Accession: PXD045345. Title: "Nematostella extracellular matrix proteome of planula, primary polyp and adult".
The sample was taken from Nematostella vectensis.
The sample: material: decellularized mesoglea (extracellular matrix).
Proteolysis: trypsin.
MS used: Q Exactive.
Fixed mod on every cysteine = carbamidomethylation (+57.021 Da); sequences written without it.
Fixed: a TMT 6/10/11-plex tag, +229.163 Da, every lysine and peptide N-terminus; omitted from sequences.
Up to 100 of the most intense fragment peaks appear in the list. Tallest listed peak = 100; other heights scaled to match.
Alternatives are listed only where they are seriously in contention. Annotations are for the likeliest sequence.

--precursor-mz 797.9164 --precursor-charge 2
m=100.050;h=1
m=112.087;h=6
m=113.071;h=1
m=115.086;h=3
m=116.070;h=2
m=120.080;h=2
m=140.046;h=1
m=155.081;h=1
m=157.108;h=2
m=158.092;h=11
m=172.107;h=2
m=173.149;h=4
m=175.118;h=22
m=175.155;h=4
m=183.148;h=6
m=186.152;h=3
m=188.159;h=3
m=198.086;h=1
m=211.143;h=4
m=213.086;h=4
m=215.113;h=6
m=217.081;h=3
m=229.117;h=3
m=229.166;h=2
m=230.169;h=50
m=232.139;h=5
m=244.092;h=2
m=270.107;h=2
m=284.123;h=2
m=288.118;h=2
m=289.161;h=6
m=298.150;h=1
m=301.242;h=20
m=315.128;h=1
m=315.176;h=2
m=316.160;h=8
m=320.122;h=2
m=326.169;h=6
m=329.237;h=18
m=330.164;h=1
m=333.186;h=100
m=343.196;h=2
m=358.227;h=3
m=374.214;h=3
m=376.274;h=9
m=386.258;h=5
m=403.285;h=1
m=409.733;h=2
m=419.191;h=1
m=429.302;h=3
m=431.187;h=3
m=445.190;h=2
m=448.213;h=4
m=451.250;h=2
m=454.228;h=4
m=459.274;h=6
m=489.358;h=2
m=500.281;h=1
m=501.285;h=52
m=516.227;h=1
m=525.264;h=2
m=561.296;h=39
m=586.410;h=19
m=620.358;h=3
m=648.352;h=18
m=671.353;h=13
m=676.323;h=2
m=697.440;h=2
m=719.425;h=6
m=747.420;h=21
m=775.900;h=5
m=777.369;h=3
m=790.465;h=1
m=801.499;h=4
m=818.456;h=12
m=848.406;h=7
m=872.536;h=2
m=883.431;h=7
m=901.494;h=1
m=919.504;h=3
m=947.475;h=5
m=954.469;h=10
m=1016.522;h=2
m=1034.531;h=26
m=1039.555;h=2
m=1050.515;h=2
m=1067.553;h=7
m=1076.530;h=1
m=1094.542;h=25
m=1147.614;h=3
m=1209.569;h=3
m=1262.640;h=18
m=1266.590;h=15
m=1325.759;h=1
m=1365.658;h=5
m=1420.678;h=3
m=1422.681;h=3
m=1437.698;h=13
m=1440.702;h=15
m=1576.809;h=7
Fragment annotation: 175.118 y(1) +R, 232.139 y(2) +G, 333.186 y(3) +T, 448.213 y(4) +D, 561.296 y(5) +L, 676.323 y(6) +D, 777.369 y(7) +T, 848.406 y(8) +A, 947.475 y(9) +V, 1094.542 y(10) +F, 1209.569 y(11) +D, 1266.590 y(12) +G, 329.237 b(1) +V, 386.258 b(2) +G, 501.285 b(3) +D, 648.352 b(4) +F, 747.420 b(5) +V, 818.456 b(6) +A, 919.504 b(7) +T, 1034.531 b(8) +D, 1147.614 b(9) +L, 1262.640 b(10) +D, 157.108 y(1)-H2O, 158.092 y(1)-NH3, 215.113 y(2)-NH3, 315.176 y(3)-H2O, 316.160 y(3)-NH3, 431.187 y(4)-NH3, 1076.530 y(10)-H2O, 901.494 b(7)-H2O, 1016.522 b(8)-H2O, 301.242 a(1), 620.358 a(4), 719.425 a(5), 790.465 a(6), 217.081 int(TD), 229.117 int(DL), 270.107 int(ATD-H2O), 288.118 int(ATD), 320.122 int(GDF), 330.164 int(TDL), 419.191 int(GDFV), 445.190 int(TDLD), 112.087 imm R-NH3, 120.080 imm F, 230.169 tag ion
Shortlist:
- VGDFVATDLDTGR (99%)
Chemical formula: C66[13C]4H112N17[15N]O24
Error: -1.2 ppm
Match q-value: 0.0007
Observed mass: 1593.818 Da
Residues the ladder does not order: none